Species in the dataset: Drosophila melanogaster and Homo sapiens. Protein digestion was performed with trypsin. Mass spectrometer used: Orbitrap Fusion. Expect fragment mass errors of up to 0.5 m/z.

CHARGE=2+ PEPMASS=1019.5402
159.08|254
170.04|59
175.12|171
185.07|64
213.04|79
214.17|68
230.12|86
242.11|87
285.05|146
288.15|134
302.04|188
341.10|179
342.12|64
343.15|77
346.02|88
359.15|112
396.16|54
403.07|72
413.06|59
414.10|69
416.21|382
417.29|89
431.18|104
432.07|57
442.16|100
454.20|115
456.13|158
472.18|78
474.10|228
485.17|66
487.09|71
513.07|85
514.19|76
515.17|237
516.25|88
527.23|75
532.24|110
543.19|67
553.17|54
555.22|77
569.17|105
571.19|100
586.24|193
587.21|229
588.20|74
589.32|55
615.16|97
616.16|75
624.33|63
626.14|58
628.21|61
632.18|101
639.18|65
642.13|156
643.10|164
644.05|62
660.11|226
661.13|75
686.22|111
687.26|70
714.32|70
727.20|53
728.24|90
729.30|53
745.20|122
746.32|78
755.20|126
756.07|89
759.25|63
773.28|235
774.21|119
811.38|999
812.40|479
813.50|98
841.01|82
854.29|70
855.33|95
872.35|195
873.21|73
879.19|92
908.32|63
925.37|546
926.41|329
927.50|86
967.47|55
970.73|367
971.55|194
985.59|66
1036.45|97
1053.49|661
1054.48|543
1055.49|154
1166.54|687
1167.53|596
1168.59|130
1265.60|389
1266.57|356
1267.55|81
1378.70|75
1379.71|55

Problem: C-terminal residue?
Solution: R = arginine.

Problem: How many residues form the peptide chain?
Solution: The peptide has 18 residues.

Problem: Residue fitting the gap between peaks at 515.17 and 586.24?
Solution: Observed difference: 71.07. Matching residue: alanine (A). Residue mass: 71.04.

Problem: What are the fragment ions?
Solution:
175.12	y1 +R
288.15	y2 +L
416.21	y3 +Q
515.17	y4 +V
586.24	y5 +A
714.32	y6 +Q
811.38	y7 +P
925.37	y8 +N
1053.49	y9 +Q
527.23	y9^2+
1166.54	y10 +I
1265.60	y11 +V
1378.70	y12 +I
302.04	b2 +WD
431.18	b3 +E
532.24	b4 +T
660.11	b6 +GA
773.28	b7 +I
872.35	b8 +V
569.17	y5-NH3
908.32	y8-NH3
1036.45	y9-NH3
413.06	b3-H2O
571.19	b5-H2O
642.13	b6-H2O
755.20	b7-H2O
854.29	b8-H2O
855.33	b8-NH3
967.47	b9-H2O
403.07	a3
632.18	a6
745.20	a7
417.29	y3 M+1
516.25	y4 M+1
661.13	b6 M+1
774.21	b7 M+1
812.40	y7 M+1
873.21	b8 M+1
926.41	y8 M+1
1054.48	y9 M+1
1167.53	y10 M+1
1266.57	y11 M+1
1379.71	y12 M+1

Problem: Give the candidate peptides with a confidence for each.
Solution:
  WDETGAIVIQNPQAVQLR | 0.99

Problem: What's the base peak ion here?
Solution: Peak m/z 811.38 -> y7: the last 7 residues (PQAVQLR), charge 1+.

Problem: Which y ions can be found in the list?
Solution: y1, y2, y3, y4, y5, y6, y7, y8, y9, y10, y11 and y12.

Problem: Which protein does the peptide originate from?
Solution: Mitotic spindle assembly checkpoint protein MAD2A (mad2, Q9VRQ2, Drosophila melanogaster), residues 171 to 188.